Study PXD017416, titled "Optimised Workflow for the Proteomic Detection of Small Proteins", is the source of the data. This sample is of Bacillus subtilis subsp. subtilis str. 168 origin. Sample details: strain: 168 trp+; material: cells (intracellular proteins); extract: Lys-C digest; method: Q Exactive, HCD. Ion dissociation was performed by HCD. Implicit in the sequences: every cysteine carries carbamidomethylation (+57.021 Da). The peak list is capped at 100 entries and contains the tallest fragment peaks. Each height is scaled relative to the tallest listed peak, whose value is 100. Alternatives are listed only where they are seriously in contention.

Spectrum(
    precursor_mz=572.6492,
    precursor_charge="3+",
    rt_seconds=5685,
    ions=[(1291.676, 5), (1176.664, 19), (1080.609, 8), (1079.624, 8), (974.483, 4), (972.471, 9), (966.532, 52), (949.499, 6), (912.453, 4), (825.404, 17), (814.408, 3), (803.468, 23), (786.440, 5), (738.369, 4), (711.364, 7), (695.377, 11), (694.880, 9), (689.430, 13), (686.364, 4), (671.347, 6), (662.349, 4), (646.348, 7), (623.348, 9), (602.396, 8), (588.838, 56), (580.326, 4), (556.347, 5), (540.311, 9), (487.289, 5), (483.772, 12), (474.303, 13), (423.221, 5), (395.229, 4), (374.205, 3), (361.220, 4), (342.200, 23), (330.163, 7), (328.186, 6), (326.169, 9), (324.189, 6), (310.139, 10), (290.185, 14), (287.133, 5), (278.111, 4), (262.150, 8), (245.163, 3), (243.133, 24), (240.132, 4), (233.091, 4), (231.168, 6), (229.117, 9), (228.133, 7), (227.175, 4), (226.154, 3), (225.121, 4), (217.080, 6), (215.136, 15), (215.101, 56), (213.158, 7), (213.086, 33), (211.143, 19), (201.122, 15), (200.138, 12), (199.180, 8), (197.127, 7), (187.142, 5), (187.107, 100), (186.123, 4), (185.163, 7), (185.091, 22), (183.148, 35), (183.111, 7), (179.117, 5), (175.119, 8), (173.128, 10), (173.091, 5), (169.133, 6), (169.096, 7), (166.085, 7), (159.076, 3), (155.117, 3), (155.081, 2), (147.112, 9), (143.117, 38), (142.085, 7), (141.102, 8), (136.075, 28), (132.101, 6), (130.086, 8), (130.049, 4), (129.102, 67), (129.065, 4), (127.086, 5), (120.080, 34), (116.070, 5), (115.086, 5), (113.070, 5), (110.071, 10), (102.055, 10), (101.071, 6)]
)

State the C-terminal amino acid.
R, that is, arginine.

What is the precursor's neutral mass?
1714.926 Da, the result of (m/z minus 1.00728) times 3.

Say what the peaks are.
175.12 y1 +R, 262.15 y2 +S, 361.22 y3 +V, 474.30 y4 +L, 602.40 y5 +K, 689.43 y6 +S, 803.47 y7 +N, 966.53 y8 +Y, 483.77 y8(2+), 1079.62 y9 +I, 540.31 y9(2+), 1176.66 y10 +P, 588.84 y10(2+), 1291.68 y11 +D, 646.35 y11(2+), 694.88 y12(2+) +P, 215.10 b2 +DV, 328.19 b3 +L, 786.44 y7-NH3, 949.50 y8-NH3, 580.33 y10-NH3(2+), 686.36 y12-NH3(2+), 187.11 a2, 310.14 internal PDP, 326.17 internal LPD, 374.21 internal PIY, 423.22 internal LPDP, 136.08 immonium Y, 695.38 y12(2+) iso1

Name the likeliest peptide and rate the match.
DVLPDPIYNSKLVSR
Reliability: confident
Alternative assignments: none close

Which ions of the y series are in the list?
y1, y2, y3, y4, y5, y6, y7, y8, y9, y10, y11 and y12.

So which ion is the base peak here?
The ion at m/z 187.107 is a2, corresponding to the first 2 residues (DV), charge 1+, minus CO.

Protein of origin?
Small ribosomal subunit protein uS7 (rpsG, P21469), residues 11 to 25.

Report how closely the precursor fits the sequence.
The deviation from the calculated m/z of 572.6491 is +0.2 ppm.